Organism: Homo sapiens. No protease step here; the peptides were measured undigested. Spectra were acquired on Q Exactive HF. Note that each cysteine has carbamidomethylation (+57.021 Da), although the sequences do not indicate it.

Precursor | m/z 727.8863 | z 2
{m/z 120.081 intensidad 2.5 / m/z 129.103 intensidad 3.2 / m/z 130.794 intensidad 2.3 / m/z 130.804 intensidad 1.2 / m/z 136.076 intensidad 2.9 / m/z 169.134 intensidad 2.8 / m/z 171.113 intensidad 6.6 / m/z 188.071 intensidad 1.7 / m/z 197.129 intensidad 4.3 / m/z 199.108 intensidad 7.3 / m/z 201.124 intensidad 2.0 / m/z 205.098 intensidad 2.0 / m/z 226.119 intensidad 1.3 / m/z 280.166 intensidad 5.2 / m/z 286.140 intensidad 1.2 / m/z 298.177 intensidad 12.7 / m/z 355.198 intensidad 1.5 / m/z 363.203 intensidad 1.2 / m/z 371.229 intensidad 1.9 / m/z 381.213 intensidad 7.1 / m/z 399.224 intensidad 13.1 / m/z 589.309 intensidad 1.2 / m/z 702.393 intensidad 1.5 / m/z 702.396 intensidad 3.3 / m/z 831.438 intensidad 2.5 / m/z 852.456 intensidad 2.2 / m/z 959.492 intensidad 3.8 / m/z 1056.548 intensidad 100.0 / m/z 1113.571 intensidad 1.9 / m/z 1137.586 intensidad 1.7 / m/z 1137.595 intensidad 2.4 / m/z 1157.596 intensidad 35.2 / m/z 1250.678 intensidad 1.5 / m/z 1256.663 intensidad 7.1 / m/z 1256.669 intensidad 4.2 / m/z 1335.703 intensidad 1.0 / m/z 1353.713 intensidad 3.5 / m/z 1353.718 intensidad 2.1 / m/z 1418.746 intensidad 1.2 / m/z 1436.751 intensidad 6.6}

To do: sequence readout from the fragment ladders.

Precursor record: m/z 727.8863 | charge 2+ | neutral mass 1453.758 Da.

The y ladder begins at 19.018 (water plus a proton) and is read from the C-terminus:
y1 205.098: +186.080 = W
y? 589.309: +384.211 = residues left unassigned
y? 702.393: +113.084 = L/I
y? 831.438: +129.045 = E
y? 959.492: +128.054 = Q
y? 1056.548: +97.056 = P
y? 1157.596: +101.048 = T
y? 1256.663: +99.067 = V
y? 1353.718: +97.055 = P
Whole peptide (MH+) minus the last y ion: 101.05 = T

Series: b; read from: N-terminus; start: a proton (1.007):
b2 199.108: +198.101 = maybe P + T; order not shown
b3 298.177: +99.069 = V
b4 399.224: +101.047 = T
b? 1137.586: +738.362 = residues left unassigned
b? 1250.678: +113.092 = L/I
Difference between MH+ less water and the last b ion: 186.08 = W

Joining the ladders at b 1137.586 and y 589.309: 271.12 = maybe D + R; order not shown

Result: TPVTPQEL[gap 271.12]LW, incomplete where a mass is shown. Any L could be I.

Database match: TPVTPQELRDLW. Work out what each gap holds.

The gap of 271.12 is RD, calculated 271.128.
Peptide mass: 1453.757 Da (calculated).

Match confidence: 0.99
Fragment annotation:
1056.548	y8
1157.596	y9
399.224	b4
298.177	b3
199.108	b2
381.213	b4-H2O
1256.663	y10
171.113	a2
280.166	b3-H2O
197.129	internal PV
959.492	y7
169.134	internal PV-CO
831.438	y6
1353.718	y11
205.098	y1
201.124	internal VT
371.229	a4
1137.586	b10
1250.678	b11
702.393	y5
226.119	internal PQ
589.309	y4
1335.703	y11-H2O